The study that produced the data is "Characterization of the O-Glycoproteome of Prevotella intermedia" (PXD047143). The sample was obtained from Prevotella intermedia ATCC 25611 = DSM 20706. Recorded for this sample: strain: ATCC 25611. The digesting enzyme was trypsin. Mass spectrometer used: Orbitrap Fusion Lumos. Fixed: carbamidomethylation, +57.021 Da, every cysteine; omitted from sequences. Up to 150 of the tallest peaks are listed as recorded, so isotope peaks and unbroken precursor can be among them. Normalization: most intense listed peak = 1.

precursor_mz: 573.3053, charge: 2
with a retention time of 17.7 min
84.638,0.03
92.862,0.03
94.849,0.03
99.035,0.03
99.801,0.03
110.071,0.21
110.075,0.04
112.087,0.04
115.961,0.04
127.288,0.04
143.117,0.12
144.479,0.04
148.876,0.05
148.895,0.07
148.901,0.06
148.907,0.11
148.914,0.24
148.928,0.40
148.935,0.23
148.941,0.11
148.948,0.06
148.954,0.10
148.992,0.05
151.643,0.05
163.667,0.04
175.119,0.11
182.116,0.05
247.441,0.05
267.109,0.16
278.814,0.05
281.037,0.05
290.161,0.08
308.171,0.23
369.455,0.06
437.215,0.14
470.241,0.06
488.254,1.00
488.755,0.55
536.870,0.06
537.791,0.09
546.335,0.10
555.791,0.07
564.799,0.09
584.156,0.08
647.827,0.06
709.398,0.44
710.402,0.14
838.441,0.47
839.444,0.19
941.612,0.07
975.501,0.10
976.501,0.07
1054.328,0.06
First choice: AVHEYATAKR [very high]
Modified residues: none | Monoisotopic mass: 1144.5989 Da | Precursor mass error: -2.5 ppm | Share of listed intensity explained: 61% | Observed mass: 1144.596 Da | Order taken from the database: A6-K9
Fragment ions:
| m/z | ion |
|---|---|
| 175.119 | y1 |
| 546.335 | y5 |
| 709.398 | y6 |
| 838.441 | y7 |
| 975.501 | y8 |
| 488.254 | y8++ |
| 537.791 | y9++ |
| 308.171 | b3 |
| 437.215 | b4 |
| 290.161 | b3-H2O |
| 143.117 | a2 |
| 267.109 | int. HE |
| 110.071 | imm(H) |
| 112.087 | imm(R-NH3) |
| 488.755 | y8++ isotope |
| 710.402 | y6 isotope |
| 839.444 | y7 isotope |
| 976.501 | y8 isotope |